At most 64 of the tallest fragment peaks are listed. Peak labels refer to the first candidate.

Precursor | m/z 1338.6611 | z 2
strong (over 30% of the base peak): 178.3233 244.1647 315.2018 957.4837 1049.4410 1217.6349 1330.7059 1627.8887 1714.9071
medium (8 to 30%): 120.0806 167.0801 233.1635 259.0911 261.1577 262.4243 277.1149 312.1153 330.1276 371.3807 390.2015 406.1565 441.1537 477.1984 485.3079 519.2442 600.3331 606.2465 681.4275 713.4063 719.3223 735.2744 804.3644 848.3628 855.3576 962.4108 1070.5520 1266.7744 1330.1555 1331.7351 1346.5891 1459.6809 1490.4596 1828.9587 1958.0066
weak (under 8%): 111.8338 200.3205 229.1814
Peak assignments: 244.1647 (y_2 +PK); 315.2018 (y_3 +A); 485.3079 (y_5 +AV); 600.3331 (y_6 +D); 713.4063 (y_7 +I); 957.4837 (y_9 +DE); 1070.5520 (y_10 +I); 1217.6349 (y_11 +F); 1330.7059 (y_12 +I); 1627.8887 (y_15 +PSI); 1714.9071 (y_16 +S); 1828.9587 (y_17 +N); 1958.0066 (y_18 +E); 261.1577 (b_2 +IF); 390.2015 (b_3 +E); 519.2442 (b_4 +E); 719.3223 (b_6 +AE); 848.3628 (b_7 +E); 962.4108 (b_8 +N); 1049.4410 (b_9 +S); 1346.5891 (b_12 +PSI); 1459.6809 (b_13 +I); 233.1635 (a_2); 1330.1555 (precursor-NH3++); 259.0911 (EE internal); 277.1149 (FE internal); 312.1153 (EEA-H2O internal); 330.1276 (EEA internal); 406.1565 (FEE internal); 477.1984 (FEEA internal); 120.0806 (F immonium)
Possible identities:
#1 IFEEAEENSPSIIFIDEIDAVAPK - 99%
Mods: none; Elemental formula: C121H186N26O42; Monoisotopic mass: 2675.3218 Da; Measured neutral mass: 2675.308 Da; Order taken from the database: I1-F2, A5-E6, P10-I12, D16-E17, A20-V21, P23-K24

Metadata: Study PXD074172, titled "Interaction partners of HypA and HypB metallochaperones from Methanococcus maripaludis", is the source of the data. The sample comes from Methanococcus maripaludis. The study identifies proteins that interact with the nickel metallochaperones HypA and HypB in the methanogen Methanococcus maripaludis. Strep-tagged HypA or HypB was overexpressed in M. maripaludis and affinity purified, and co-purifying proteins were identified by LC-MS/MS. The sample: material: Strep-Tactin affinity-purified protein complexes. The proteins underwent trypsin digestion. Data acquired on Orbitrap Fusion Lumos.